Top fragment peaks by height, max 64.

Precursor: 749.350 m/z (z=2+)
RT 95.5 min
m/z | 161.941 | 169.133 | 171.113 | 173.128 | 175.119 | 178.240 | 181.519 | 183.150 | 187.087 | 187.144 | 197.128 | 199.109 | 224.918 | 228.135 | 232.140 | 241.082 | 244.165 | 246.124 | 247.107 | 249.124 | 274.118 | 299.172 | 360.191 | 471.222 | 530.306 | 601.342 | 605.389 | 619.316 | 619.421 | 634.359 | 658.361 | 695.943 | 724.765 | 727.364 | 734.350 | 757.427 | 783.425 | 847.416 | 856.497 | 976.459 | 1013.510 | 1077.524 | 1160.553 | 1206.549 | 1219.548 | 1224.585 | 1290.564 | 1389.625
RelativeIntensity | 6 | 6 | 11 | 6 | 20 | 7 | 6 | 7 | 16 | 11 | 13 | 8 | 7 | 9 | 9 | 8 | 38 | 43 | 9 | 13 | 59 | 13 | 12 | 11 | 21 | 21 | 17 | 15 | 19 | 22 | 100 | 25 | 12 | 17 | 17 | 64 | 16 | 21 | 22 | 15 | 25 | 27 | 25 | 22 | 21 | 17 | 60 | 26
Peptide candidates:
- SWFTEIDLM[Oxidation]DPK	0.99
Chemical formula: C68H100N14O22S
Calculated mass: 1496.6857 Da
Intensity explained: 32%
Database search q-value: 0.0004
From protein: SCP domain-containing protein (g.14591, A0A1B6GJA4)
Location: 167-178
Measured neutral mass: 1496.685 Da
Order not shown by the fragments: S1-W2, L8-D10, P11-K12
Explained peaks:
y2: 244.165
y5: 619.316
y6: 734.350
y7: 847.416
y8: 976.459
y9: 1077.524
y10: 1224.585
b2: 274.118
y7-CH4SO: 783.425
y9-CH4SO: 1013.510
y10-H2O: 1206.549
a2: 246.124

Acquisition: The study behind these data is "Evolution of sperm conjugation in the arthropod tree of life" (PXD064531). The study traces how sperm conjugation evolved across arthropods and uses comparative proteomics of spermatostyles (sperm conjugate structures) from true bugs to test for molecular convergence with beetles. Spermatostyles pooled from several males were prepared in two replicate samples per species, each split into four gel slices. Experimental condition: organism: Cuerna striata; material: spermatostyles (pooled from several males); extract: SDS-PAGE gel slice, in-gel tryptic digest; fraction: gel slice 3. The protein sample was treated with trypsin for digestion. Instrument of acquisition: Orbitrap Fusion Lumos.